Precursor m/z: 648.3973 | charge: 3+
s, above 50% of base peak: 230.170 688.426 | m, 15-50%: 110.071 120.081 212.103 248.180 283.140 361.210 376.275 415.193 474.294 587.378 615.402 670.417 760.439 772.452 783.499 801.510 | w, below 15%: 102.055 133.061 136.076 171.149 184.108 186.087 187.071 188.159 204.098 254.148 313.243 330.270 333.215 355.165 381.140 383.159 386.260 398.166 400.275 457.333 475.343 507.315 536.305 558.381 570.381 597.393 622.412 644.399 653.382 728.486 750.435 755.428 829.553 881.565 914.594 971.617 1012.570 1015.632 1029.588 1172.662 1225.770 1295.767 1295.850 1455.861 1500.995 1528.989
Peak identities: 133.061 (y1 +N), 204.098 (y2 +A), 415.193 (y4 +PN), 772.452 (y5 +K(tmt)), 1029.588 (y8 +GTV), 361.210 (b1 +(tmt)-M), 474.294 (b2 +L), 587.378 (b3 +I), 688.426 (b4 +T), 801.510 (b5 +I), 914.594 (b6 +L), 971.617 (b7 +G), 1528.989 (b10 +TVK(tmt)), 186.087 (y2-18), 187.071 (y2-17), 398.166 (y4-17), 755.428 (y5-17), 1012.570 (y8-17), 670.417 (b4-18), 783.499 (b5-18), 333.215 (a1), 1500.995 (a10), 184.108 (int(PN-28)), 212.103 (int(PN)), 283.140 (int(PNA)), 457.333 (int(VK(tmt))), 558.381 (int(TVK(tmt))), 615.402 (int(GTVK(tmt))), 230.170 (cleaved tag)
First choice: (tmt)-MLITILGTVK(tmt)PNAN (prob. 99%)
PTMs: a TMT 6/10/11-plex tag on the N-terminus and a TMT 6/10/11-plex tag on K10; Elemental formula: C82[13C]8H157N19[15N]2O23S; Calculated mass: 1942.1691 Da; Mass error: +0.5 ppm; Explained intensity: 64%; Backbone bonds with an ion: 11 of 13; Source protein: Galectin-3 (LGALS3, P17931); Residues: 130-143; Species: Homo sapiens; Measured neutral mass: 1942.170 Da; Specificity: one end was not made by the enzyme; Residues whose order the peaks leave open: T8-V9, P11-N12

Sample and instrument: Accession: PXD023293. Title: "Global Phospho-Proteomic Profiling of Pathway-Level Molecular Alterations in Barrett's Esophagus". Taxonomy: Homo sapiens. Sample conditions: material: esophageal biopsy; multiplexed: Barrett's esophagus, paired adjacent normal and non-Barrett's control biopsies. The protease here was trypsin. Acquisition was done on Q Exactive HF-X. Processing: isotope clusters collapsed and converted to charge 1; other peaks left as measured.